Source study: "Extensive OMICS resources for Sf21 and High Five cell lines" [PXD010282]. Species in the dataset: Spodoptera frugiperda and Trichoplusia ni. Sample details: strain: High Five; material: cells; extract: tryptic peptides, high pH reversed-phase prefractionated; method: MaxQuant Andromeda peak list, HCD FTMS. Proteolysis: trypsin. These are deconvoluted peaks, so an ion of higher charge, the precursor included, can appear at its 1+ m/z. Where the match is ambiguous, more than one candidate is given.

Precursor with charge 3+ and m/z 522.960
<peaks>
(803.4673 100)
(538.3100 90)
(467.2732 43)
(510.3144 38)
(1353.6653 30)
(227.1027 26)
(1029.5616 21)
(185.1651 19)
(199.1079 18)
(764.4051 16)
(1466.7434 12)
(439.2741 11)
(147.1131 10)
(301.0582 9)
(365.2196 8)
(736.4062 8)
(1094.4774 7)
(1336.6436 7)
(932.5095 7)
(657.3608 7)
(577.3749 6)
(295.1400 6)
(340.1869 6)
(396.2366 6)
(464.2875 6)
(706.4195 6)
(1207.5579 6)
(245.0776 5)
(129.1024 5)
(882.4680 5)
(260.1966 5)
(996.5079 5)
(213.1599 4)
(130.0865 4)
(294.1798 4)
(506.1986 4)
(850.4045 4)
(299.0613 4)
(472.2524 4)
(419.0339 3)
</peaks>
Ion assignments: 147.1131 [y1 +K]; 294.1798 [y2 +F]; 365.2196 [y3 +A]; 464.2875 [y4 +V]; 577.3749 [y5 +L]; 706.4195 [y6 +E]; 803.4673 [y7 +P]; 932.5095 [y8 +E]; 1029.5616 [y9 +P]; 396.2366 [b4]; 467.2732 [b5 +A]; 538.3100 [b6 +A]; 764.4051 [b8 +PE]; 129.1024 [y1-H2O]; 130.0865 [y1-NH3]; 510.3144 [a6]; 736.4062 [a8]; 185.1651 [internal LV-CO]; 199.1079 [internal PE-CO]; 213.1599 [internal LV]; 227.1027 [internal PE]; 340.1869 [internal PEL]; 657.3608 [internal PELVAF]
Ranked matches:
  RAPAAAPEPELVAFK (prob. 99%)
Modified residues: none
Molecular formula: C72H115N19O20
Bonds covered: 11 of 14
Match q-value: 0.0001
Protein match: Pre-mRNA cleavage complex 2 protein Pcf11 isoform X1 (LOC113502975, A0A7E5WIE8)
Position in protein: 461-475
Species: Trichoplusia ni
Precursor neutral mass: 1565.858 Da
Order taken from the database: R1-A4